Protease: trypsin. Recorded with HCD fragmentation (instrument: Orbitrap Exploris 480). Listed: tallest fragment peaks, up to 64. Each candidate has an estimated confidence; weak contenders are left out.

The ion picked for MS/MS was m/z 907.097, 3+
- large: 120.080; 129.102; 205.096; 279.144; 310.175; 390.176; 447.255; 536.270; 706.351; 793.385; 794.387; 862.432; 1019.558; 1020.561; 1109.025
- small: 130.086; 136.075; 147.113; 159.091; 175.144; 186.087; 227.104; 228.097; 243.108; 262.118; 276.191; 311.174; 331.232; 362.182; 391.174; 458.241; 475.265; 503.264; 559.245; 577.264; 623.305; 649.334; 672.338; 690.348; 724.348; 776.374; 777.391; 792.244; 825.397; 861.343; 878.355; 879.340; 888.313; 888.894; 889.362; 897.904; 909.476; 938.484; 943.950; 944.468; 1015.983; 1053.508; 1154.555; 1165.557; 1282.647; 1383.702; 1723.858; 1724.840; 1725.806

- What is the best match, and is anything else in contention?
  FGGQIGEGSYPGWTKTDITTSPEYK
Confidence in the match: very high, 99%

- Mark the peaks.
  * 706.351 = y6-H2O
* 862.432 = y15²⁺
* 390.176 = b4
* 120.080 = Imm-F
* 536.270 = y4
* 1109.025 = y20²⁺
* 129.102 = y1-H2O
* 205.096 = b2
* 310.175 = y2
* 243.108 = int. GGQ
* 1154.555 = y10
* 1723.858 = y15
* 136.075 = Imm-Y
* 1015.983 = y18²⁺
* 825.397 = y7
* 1383.702 = y12
* 475.265 = a5
* 623.305 = y5
* 147.113 = y1
* 1282.647 = y11
* 1165.557 = y21²⁺
* 776.374 = y13-H2O²⁺
* 938.484 = y8
* 503.264 = b5
* 943.950 = y16²⁺
* 262.118 = b3
* 362.182 = a4
* 1053.508 = y9
* 159.091 = Imm-W
* 130.086 = y1-NH3
* 724.348 = y6

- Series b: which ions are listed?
  b2, b3, b4 and b5.

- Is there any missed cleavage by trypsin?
  1, namely after K15.

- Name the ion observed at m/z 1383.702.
  What appears at m/z 1383.702 is y12, namely the last 12 residues (TKTDITTSPEYK), charge 1+.